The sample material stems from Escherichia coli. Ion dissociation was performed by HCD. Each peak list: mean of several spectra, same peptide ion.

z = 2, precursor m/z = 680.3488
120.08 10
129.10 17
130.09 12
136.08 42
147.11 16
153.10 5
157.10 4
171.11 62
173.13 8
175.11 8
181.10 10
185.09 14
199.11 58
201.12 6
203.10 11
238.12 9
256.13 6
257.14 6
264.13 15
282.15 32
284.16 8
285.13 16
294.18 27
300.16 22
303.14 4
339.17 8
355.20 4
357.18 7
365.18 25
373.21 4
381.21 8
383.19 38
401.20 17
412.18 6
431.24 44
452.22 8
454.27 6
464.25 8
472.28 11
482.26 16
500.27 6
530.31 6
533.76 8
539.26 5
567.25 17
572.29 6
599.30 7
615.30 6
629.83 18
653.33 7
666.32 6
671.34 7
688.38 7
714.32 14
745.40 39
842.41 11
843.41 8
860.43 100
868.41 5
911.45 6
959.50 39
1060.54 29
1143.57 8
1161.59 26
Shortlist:
1. TPTTVN[Deamidated]GGTVHFK	99%
Formula: C60H94N16O20
Calculated monoisotopic mass: 1358.6830 Da
Share of listed intensity explained: 76%
Cleavages seen: 11 of 12
Order not shown by the fragments: G8-T9
What each peak is: 860.43: y8, 171.11: a2, 199.11: b2, 431.24: y3, 745.40: y7, 959.50: y9, 383.19: b4-H2O, 282.15: b3-H2O, 1060.54: y10, 294.18: y2, 1161.59: y11, 300.16: b3, 629.83: y12²⁺, 401.20: b4, 129.10: y1-H2O, 285.13: int. HF, 482.26: b5-H2O, 147.11: y1, 185.09: int. TT-H2O, 130.09: y1-NH3, 203.10: int. TT, 472.28: a5, 842.41: y8-H2O, 181.10: b2-H2O, 120.08: imm(F), 173.13: int. TV-CO, 843.41: y8-NH3, 533.76: b11²⁺, 175.11: int. TT-CO, 671.34: precursor-H2O²⁺, 688.38: y6, 615.30: b6, 911.45: b10-H2O, 201.12: int. TV, 257.14: int. HF-CO, 500.27: b5, 572.29: y11-H2O²⁺, 530.31: y4, 373.21: y7²⁺